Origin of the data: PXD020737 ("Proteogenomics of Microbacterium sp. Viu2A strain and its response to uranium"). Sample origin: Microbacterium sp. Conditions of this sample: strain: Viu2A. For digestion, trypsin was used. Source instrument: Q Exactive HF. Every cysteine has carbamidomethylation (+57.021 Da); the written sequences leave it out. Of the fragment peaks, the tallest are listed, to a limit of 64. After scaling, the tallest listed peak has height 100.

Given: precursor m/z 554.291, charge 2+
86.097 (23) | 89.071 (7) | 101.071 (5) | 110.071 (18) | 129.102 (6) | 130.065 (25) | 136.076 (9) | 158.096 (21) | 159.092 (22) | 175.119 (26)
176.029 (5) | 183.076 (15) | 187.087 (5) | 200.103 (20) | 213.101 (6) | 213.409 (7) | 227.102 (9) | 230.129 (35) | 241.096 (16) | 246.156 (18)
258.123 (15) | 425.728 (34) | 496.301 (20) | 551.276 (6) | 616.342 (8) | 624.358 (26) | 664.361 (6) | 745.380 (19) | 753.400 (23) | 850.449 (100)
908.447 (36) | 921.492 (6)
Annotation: 175.12: y1+ +R, 246.16: y2+ +A, 496.30: y4+ +HL, 624.36: y5+ +Q, 753.40: y6+ +E, 850.45: y7+ +P, 425.73: y7++, 921.49: y8+ +A, 258.12: b2+ +WA, 230.13: a2+, 227.10: internal-PE, 86.10: imm. L/I, 101.07: imm. Q, 110.07: imm. H, 159.09: imm. W
Putative IDs:
* WAPEQHLAR | 0.99
Modifications: none; Elemental formula: C50H74N16O13; Calculated monoisotopic mass: 1106.5621 Da; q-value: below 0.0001; Observed mass: 1106.567 Da; Order not fixed by the main ion series: H6-L7